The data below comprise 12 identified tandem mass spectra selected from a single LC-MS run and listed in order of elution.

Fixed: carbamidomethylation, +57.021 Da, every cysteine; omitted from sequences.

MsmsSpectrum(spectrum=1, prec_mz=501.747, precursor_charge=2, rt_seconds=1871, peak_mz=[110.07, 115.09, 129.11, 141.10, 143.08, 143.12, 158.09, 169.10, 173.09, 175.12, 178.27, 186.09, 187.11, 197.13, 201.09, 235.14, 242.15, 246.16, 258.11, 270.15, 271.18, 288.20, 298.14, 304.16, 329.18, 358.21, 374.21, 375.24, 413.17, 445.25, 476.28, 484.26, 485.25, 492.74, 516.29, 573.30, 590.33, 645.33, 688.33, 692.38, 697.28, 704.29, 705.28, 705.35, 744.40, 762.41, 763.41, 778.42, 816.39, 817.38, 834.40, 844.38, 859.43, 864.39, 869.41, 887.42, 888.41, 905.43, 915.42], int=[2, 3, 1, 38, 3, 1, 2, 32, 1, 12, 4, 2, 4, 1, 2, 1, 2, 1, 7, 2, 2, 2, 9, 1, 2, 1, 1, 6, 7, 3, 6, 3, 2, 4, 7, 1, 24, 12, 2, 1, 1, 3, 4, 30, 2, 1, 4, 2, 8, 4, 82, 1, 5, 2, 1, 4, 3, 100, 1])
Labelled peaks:
141.10,a(2)
158.09,y(1)-17
169.10,b(2)
173.09,int. AE-28
175.12,y(1)
201.09,int. AE
270.15,a(3)
271.18,y(2)-17
288.20,y(2)
298.14,b(3)
358.21,y(3)-17
375.24,y(3)
413.17,b(4)
476.28,y(4)
492.74,prec-18(2+)
573.30,y(5)-17
590.33,y(5)
688.33,y(6)-17
697.28,b(7)-18
705.35,y(6)
816.39,y(7)-18
817.38,y(7)-17
834.40,y(7)
887.42,y(8)-18
888.41,y(8)-17
905.43,y(8)
Best candidate: PAEDNTSIR 99%
Molecular formula: C40H67N13O17
Share of listed intensity explained: 81%
Backbone bonds with an ion: 8 of 8

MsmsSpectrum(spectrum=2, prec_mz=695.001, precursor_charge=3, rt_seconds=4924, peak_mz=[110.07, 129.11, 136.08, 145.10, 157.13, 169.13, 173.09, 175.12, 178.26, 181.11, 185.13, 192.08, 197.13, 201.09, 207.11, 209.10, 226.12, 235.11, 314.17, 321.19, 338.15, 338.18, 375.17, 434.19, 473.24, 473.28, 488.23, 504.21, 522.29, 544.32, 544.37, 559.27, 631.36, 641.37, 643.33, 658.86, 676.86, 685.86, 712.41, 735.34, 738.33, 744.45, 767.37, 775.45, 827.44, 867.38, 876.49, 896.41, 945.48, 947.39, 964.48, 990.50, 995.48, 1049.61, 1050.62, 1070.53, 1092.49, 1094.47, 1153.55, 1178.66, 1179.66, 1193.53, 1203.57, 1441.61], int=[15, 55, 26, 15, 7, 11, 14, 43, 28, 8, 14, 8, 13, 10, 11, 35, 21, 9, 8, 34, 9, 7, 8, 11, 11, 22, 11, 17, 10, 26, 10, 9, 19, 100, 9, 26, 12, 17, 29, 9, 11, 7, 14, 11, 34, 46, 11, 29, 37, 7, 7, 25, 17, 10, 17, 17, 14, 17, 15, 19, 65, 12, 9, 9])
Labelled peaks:
110.07,H immonium
136.08,Y immonium
145.10,a(2)
173.09,b(2)
175.12,y(1)
226.12,int. PAG
321.19,y(7)(2+)
473.28,y(5)
504.21,int. PQYD
544.32,y(6)
641.37,y(7)
712.41,y(8)
738.33,b(6)
827.44,y(9)
867.38,b(7)
990.50,y(10)
1092.49,b(9)
1441.61,b(12)
Best candidate: TANWHQEPQYDAPAGGLAR selected as M+1 99%
Molecular formula: C91H132N28O29
Share of listed intensity explained: 41%
Backbone bonds with an ion: 10 of 18

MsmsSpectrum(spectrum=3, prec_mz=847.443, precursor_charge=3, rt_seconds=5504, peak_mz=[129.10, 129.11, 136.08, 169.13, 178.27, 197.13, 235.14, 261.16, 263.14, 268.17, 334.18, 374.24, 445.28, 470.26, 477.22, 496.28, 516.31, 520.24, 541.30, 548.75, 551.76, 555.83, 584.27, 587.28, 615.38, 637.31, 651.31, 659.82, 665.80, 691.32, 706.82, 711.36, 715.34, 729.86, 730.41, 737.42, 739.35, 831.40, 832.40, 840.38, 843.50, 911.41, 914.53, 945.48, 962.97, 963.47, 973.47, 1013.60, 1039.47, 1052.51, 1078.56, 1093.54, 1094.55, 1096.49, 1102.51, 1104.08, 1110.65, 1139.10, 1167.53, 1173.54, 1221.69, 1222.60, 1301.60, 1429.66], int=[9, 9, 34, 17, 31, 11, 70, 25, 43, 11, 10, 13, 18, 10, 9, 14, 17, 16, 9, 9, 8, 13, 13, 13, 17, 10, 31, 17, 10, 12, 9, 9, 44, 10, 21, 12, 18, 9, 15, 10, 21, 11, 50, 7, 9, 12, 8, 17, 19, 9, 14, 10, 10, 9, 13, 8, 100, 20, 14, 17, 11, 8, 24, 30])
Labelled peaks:
129.10,y(1)-18
136.08,Y immonium
169.13,int. PV-28
197.13,int. PV
235.14,a(2)
261.16,y(2)
263.14,b(2)
268.17,int. PVA
334.18,b(3)
374.24,y(3)
445.28,y(4)
496.28,int. PVALD
516.31,y(5)
551.76,b(10)(2+)
555.83,y(11)(2+)
587.28,b(11)(2+)
615.38,y(6)
651.31,b(12)(2+)
691.32,int. PHEAQQ
706.82,b(13)-17(2+)
711.36,a(7)
715.34,b(13)(2+)
730.41,y(7)
739.35,b(7)
843.50,y(8)
914.53,y(9)
962.97,b(18)(2+)
963.47,b(18)(2+) M+1
973.47,b(9)
1013.60,y(10)
1102.51,b(10)
1110.65,y(11)
1139.10,y(22)(2+)
1173.54,b(11)
1221.69,y(12)-17
1301.60,b(12)
1429.66,b(13)
Best candidate: VYAGPNHPHEAQQPVALDVAALNK selected as M+1 99%
Molecular formula: C113H175N33O34
Share of listed intensity explained: 72%
Backbone bonds with an ion: 17 of 23

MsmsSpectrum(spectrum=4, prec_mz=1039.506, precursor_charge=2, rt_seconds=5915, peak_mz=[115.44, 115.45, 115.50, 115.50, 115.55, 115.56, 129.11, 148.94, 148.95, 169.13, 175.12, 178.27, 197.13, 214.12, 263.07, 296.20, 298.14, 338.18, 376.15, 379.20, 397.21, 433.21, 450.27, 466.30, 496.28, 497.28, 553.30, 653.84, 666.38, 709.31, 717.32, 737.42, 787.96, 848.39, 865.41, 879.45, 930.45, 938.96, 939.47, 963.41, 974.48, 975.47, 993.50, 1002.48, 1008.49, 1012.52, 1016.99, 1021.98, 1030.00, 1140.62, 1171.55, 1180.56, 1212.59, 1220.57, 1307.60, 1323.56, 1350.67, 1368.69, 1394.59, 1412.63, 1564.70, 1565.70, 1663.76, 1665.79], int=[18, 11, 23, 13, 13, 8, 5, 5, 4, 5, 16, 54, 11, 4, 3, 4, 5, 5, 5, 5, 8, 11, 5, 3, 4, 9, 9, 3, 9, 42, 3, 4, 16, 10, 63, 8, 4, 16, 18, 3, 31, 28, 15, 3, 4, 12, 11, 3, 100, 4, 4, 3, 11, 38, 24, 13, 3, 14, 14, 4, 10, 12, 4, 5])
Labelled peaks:
169.13,int. PV-28
175.12,y(1)
197.13,int. PV
296.20,int. PVV
298.14,b(3)
379.20,b(4)-18
397.21,b(4)
466.30,int. PVVGI
496.28,b(5)
553.30,b(6)
666.38,b(7)
709.31,y(6)
737.42,b(8)
848.39,y(7)-17
865.41,y(7)
879.45,b(9)-18
930.45,y(17)-17(2+)
938.96,y(17)(2+)
963.41,y(8)-17
974.48,y(18)(2+)
1030.00,prec-18(2+)
1180.56,y(10)
1212.59,b(12)
1323.56,y(11)-17
1368.69,b(13)
1394.59,y(12)-17
1564.70,y(14)-17
1565.70,y(14)-17 M+1
1663.76,y(15)-17
Best candidate: EAPVVGIACTVDRPGYCGR selected as M+1 99%
Molecular formula: C87H141N27O28S2
Share of listed intensity explained: 53%
Backbone bonds with an ion: 12 of 18

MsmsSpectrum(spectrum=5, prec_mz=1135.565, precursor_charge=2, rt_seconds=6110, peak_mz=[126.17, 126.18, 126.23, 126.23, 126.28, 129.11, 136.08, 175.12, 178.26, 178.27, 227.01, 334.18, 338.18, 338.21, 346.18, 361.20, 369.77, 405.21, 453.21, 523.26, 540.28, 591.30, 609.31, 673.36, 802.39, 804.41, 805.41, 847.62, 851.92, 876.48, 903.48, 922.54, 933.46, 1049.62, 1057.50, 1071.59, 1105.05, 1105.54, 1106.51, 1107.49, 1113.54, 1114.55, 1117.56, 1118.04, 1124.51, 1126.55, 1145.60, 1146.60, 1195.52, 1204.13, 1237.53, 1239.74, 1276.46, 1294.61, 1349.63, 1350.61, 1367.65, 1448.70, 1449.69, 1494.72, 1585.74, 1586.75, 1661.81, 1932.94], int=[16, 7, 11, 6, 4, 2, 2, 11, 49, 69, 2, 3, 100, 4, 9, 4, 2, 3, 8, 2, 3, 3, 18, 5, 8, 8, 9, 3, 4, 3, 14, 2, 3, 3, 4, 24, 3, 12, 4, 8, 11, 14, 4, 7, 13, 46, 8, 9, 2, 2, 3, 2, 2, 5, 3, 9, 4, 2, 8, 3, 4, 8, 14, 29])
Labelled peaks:
136.08,Y immonium
175.12,y(1)
334.18,b(3)
338.18,y(2)
405.21,b(4)
453.21,y(3)
591.30,y(4)-18
609.31,y(4)
804.41,b(7)
805.41,b(7) M+1
903.48,b(8)
1106.51,y(10)-18
1107.49,y(10)-17
1124.51,y(10)
1126.55,prec-17(2+)
1145.60,b(10)
1146.60,b(10) M+1
1349.63,y(12)-17
1585.74,y(14)-17
1586.75,y(14)-17 M+1
Best candidate: YGLAYVHVIEGQTGGDRDYR selected as M+1 90%
Molecular formula: C100H149N29O32
Share of listed intensity explained: 42%
Backbone bonds with an ion: 9 of 19

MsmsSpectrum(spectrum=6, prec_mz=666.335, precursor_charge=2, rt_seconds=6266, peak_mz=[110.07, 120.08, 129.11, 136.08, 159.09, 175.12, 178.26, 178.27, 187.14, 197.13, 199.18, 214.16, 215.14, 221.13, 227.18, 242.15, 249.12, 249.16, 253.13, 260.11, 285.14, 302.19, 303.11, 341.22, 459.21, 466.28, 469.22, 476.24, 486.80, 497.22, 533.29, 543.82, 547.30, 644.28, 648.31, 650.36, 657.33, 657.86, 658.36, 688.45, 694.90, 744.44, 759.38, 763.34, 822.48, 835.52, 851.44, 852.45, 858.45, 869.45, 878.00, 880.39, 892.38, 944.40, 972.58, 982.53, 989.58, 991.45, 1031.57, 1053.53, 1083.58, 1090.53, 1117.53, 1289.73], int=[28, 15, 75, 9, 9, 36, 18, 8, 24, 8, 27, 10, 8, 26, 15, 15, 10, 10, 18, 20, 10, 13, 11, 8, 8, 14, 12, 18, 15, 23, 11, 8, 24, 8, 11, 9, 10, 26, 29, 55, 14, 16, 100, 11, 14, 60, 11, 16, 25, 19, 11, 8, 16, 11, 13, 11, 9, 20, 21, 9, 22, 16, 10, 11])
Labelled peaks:
175.12,y(1)
214.16,a(2)
242.15,b(2)
341.22,b(3)
533.29,y(5)
648.31,y(6)
657.33,prec-18(2+)
763.34,y(7)
892.38,y(8)
991.45,y(9)
1090.53,y(10)
Best candidate: QLVVEDN(deam)GIGMR 90%
Molecular formula: C55H94N16O20S
Share of listed intensity explained: 14%
Backbone bonds with an ion: 7 of 11

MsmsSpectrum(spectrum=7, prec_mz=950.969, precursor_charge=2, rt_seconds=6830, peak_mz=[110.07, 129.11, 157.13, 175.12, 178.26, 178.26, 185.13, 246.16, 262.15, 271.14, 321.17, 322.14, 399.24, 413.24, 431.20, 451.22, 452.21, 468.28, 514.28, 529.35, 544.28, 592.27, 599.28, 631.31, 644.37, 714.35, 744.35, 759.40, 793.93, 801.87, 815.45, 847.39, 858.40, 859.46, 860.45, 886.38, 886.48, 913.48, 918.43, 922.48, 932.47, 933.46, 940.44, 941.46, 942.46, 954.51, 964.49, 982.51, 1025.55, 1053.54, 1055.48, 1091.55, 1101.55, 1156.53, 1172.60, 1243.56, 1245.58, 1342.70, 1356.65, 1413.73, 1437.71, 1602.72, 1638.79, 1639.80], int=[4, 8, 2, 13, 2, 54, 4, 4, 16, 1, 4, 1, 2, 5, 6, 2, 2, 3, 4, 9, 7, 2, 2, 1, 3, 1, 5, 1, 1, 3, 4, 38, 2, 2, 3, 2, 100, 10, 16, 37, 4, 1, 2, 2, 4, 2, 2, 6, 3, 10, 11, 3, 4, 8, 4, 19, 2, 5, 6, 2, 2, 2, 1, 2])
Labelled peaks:
110.07,H immonium
157.13,a(2)
175.12,y(1)
185.13,b(2)
262.15,y(2)
413.24,b(4)
544.28,b(5)
592.27,y(6)
744.35,y(15)(2+)
801.87,y(16)(2+)
847.39,y(9)
858.40,y(17)(2+)
918.43,y(10)
941.46,prec-18(2+)
954.51,a(9)
964.49,b(9)-18
982.51,b(9)
1025.55,a(10)
1053.54,b(10)
1055.48,y(11)
1156.53,y(12)
1243.56,y(13)
1356.65,y(14)
1602.72,y(16)
1638.79,b(17)
1639.80,b(17) M+1
Best candidate: ALIDMISTHAPGTGASDSR selected as M+1 99%
Molecular formula: C78H130N24O29S
Share of listed intensity explained: 38%
Backbone bonds with an ion: 12 of 18

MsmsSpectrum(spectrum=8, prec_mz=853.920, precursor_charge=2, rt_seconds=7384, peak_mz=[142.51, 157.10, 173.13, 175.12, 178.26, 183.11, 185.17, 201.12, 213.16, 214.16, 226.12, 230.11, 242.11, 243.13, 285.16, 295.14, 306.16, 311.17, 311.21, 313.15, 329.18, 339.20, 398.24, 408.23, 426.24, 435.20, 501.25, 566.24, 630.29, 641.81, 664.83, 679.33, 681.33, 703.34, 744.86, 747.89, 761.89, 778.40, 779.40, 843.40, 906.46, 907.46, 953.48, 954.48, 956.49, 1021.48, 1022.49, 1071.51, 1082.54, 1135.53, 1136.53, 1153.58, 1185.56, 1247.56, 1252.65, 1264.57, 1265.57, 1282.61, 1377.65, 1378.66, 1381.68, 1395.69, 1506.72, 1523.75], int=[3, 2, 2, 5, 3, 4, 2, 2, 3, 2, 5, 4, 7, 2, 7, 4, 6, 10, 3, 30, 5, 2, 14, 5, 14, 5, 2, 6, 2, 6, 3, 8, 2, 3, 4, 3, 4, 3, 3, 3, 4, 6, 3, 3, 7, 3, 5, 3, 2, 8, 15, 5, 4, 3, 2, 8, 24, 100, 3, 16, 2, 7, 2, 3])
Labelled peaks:
173.13,a(2)
175.12,y(1)
183.11,b(2)-18
201.12,b(2)
306.16,y(2)
311.17,b(3)-18
329.18,b(3)
435.20,y(3)
566.24,y(4)
679.33,y(5)
778.40,y(6)
779.40,y(6) M+1
906.46,y(7)
907.46,y(7) M+1
1021.48,y(8)
1022.49,y(8) M+1
1135.53,y(9)
1136.53,y(9) M+1
1264.57,y(10)
1265.57,y(10) M+1
1377.65,y(11)
1378.66,y(11) M+1
Best candidate: VTQLENDQVLMEMR selected as M+1 99%
Molecular formula: C70H120N20O25S2
Share of listed intensity explained: 34%
Backbone bonds with an ion: 12 of 13

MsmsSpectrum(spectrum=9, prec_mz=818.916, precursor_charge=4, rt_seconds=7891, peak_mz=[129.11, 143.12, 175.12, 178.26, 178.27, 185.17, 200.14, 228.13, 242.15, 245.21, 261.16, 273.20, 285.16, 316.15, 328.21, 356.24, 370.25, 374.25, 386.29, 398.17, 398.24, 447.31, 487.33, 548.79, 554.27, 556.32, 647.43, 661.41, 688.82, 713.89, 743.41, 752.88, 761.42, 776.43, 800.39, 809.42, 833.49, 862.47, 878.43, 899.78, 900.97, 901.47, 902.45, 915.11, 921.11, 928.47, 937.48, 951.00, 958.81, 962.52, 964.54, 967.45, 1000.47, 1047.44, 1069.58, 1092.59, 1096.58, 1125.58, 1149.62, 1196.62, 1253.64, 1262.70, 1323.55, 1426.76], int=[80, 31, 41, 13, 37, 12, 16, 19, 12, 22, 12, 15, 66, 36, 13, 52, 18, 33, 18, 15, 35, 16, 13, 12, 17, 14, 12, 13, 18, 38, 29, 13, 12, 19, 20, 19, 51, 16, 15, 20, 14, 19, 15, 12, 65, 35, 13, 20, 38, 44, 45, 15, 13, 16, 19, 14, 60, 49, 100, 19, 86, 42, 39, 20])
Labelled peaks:
143.12,a(2)
175.12,y(1)
242.15,int. LGA
285.16,b(3)
316.15,int. TDV
370.25,y(3)-17
398.24,b(4)
548.79,y(10)(2+)
743.41,y(7)-18
752.88,y(14)(2+)
761.42,y(7)
809.42,y(15)(2+)
862.47,y(8)
878.43,y(24)(3+)
921.11,y(26)(3+)
958.81,y(27)(3+)
1096.58,y(10)
Best candidate: GINLLGAESHTDVTM(ox)VLGHDVPHTGSTEVIR selected as M+1 90%
Molecular formula: C139H227N41O48S
Share of listed intensity explained: 29%
Backbone bonds with an ion: 10 of 30

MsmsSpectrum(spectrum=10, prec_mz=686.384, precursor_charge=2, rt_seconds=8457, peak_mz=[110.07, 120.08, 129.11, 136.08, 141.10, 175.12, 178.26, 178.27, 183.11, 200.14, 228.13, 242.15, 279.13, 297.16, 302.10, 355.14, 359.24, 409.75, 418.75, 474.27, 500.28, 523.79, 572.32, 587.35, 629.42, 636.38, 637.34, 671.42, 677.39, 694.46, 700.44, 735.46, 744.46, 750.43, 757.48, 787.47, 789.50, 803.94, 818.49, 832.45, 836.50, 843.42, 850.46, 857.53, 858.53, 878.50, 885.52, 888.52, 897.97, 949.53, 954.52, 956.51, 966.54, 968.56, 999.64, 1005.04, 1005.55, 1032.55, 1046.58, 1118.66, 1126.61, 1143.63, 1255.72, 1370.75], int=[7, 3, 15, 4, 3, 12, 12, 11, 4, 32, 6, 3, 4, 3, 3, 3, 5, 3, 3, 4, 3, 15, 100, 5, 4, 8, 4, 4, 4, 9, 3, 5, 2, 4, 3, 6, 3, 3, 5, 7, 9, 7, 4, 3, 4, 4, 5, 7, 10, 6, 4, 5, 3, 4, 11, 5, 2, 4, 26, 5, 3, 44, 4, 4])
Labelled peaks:
136.08,Y immonium
175.12,y(1)
200.14,a(2)
228.13,b(2)
242.15,int. QL
297.16,int. PAQ
523.79,y(8)(2+)
572.32,y(9)(2+)
637.34,y(4)
750.43,y(5)
878.50,y(6)
949.53,y(7)
1046.58,y(8)
1126.61,y(9)-17
1143.63,y(9)
Best candidate: NIPPAQLWIYR selected as M+1 99%
Molecular formula: C66H99N17O15
Share of listed intensity explained: 52%
Backbone bonds with an ion: 7 of 10

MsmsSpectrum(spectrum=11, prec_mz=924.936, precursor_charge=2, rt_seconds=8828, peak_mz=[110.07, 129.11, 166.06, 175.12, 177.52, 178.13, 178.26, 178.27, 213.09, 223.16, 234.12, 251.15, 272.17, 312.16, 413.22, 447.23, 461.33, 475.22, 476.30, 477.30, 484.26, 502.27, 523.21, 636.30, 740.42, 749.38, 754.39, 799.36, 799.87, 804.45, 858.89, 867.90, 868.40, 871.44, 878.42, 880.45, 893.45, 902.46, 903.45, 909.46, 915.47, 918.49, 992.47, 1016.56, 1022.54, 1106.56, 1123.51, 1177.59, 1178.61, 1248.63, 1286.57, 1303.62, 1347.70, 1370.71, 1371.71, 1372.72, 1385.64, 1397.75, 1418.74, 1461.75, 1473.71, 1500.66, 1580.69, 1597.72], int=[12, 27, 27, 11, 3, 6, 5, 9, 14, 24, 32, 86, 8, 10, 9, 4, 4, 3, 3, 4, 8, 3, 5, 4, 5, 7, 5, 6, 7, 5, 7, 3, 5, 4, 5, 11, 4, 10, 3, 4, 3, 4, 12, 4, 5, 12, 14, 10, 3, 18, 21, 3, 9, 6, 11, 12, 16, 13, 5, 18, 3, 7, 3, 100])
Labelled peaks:
110.07,H immonium
175.12,y(1)
213.09,int. PD
223.16,a(2)
251.15,b(2)
312.16,int. PDV
475.22,int. PDVY
523.21,y(4)
636.30,y(5)
749.38,y(6)
799.36,y(13)(2+)
799.87,y(13)(2+) M+1
858.89,y(14)-18(2+)
867.90,y(14)(2+)
868.40,y(14)(2+) M+1
878.42,y(7)
992.47,y(8)
1123.51,y(9)
1286.57,y(10)
1385.64,y(11)
1500.66,y(12)
1580.69,y(13)-17
1597.72,y(13)
Best candidate: LHPDVYMNELLCGMR selected as M+1 99%
Molecular formula: C79H126N22O23S3
Share of listed intensity explained: 53%
Backbone bonds with an ion: 12 of 14

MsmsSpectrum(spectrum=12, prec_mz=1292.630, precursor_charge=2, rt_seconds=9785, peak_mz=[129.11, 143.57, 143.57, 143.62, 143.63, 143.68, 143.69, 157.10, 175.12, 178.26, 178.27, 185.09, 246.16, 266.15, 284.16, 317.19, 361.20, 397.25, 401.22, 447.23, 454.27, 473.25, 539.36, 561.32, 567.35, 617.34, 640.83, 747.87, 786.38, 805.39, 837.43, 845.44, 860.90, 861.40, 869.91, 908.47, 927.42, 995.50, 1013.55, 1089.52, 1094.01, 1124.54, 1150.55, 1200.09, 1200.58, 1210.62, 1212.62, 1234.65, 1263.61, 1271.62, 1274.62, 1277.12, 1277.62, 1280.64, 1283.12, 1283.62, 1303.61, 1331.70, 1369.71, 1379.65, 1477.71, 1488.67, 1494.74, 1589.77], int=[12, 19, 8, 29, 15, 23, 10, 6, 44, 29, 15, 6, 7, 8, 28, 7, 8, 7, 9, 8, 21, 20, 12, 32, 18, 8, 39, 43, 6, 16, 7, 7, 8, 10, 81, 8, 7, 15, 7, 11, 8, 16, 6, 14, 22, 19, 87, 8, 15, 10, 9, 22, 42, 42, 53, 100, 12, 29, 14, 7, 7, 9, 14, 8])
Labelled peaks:
157.10,a(2)
175.12,y(1)
185.09,b(2)
246.16,y(2)
266.15,b(3)-18
284.16,b(3)
317.19,y(3)
397.25,b(4)
454.27,b(5)
539.36,a(6)
561.32,y(5)
567.35,b(6)
640.83,y(11)(2+)
747.87,y(13)(2+)
805.39,y(14)(2+)
837.43,y(7)
845.44,b(8)
860.90,y(15)-18(2+)
861.40,y(15)-18(2+) M+1
869.91,y(15)(2+)
908.47,y(8)
927.42,y(16)(2+)
995.50,y(9)
1089.52,b(10)
1094.01,y(19)(2+)
1124.54,y(10)
1150.55,y(20)(2+)
1200.09,y(21)(2+)
1200.58,y(21)(2+) M+1
1263.61,y(11)-17
1280.64,y(11)
1283.12,prec-18(2+)
1283.62,prec-17(2+)
1303.61,b(12)
1477.71,y(13)-17
1494.74,y(13)
Best candidate: SPVLGIYDEDVDRESAFEMLAAR selected as M+1 99%
Molecular formula: C112H175N29O39S
Share of listed intensity explained: 61%
Backbone bonds with an ion: 18 of 22

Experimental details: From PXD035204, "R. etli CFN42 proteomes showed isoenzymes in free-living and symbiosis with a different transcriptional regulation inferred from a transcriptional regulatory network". Taxon: Rhizobium etli CFN 42. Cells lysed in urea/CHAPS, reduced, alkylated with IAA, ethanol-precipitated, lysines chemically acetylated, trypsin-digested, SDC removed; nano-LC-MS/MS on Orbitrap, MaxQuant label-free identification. Sample details: strain: CFN42; material: free-living cells; setting: free-living culture; time: 6 h growth; medium: minimal medium with ammonium chloride and succinate. Cleaved with trypsin. Run on LTQ, fragmented with HCD.